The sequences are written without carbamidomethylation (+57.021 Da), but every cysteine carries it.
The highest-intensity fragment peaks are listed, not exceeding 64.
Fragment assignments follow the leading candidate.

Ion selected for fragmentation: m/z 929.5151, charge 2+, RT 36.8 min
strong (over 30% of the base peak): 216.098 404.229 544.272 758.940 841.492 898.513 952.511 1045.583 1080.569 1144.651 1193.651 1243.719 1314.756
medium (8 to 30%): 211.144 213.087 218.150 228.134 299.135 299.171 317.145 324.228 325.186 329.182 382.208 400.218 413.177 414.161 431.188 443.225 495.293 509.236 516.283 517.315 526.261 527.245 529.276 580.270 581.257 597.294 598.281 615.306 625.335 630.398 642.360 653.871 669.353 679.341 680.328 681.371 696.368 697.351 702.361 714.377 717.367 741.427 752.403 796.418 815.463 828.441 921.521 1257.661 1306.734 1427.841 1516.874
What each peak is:
y(2)	218.150
y(3)	404.229
y(4)	517.315
y(5)	630.398
y(7)	841.492
y(8)	898.513
y(9)	1045.583
y(10)	1144.651
y(11)	1243.719
y(12)	1314.756
y(13)	1427.841
b(2)	216.098
b(3)	317.145
b(4)	431.188
b(5)	544.272
b(6)	615.306
b(7)	714.377
b(3)-H2O	299.135
b(4)-H2O	413.177
b(4)-NH3	414.161
b(5)-H2O	526.261
b(5)-NH3	527.245
b(6)-H2O	597.294
b(6)-NH3	598.281
b(7)-H2O	696.368
b(7)-NH3	697.351
b(8)-NH3	796.418
int(NL)	228.134
int(NLA)	299.171
int(PNL)	325.186
int(TNL)	329.182
int(GPNL)	382.208
int(TNLA)	400.218
int(NTNL)	443.225
Interpretation: TNTNLAVVFGPNLLWAK
Estimated confidence: almost certain, 99%
Molecular formula: C87H136N22O23; Precursor mass error: +0.4 ppm; Explained intensity: 65%; Protein match: Rho GTPase-activating protein 1 (ARHGAP1, Q07960); Location: 388-404; Neutral mass: 1857.016 Da; Stretches of unproven order: T1-N2, P11-N12, A16-K17

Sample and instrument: Sample: Homo sapiens. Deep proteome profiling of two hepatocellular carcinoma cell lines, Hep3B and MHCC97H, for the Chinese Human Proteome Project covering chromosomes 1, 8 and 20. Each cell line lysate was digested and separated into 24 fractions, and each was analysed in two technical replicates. Experimental condition: run type: fraction series; strain: Hep3B; material: cells; health: hepatocellular carcinoma; method: Q Exactive, data-dependent LC-MS/MS; fraction: fraction 21. The technique used to fragment the peptides was HCD.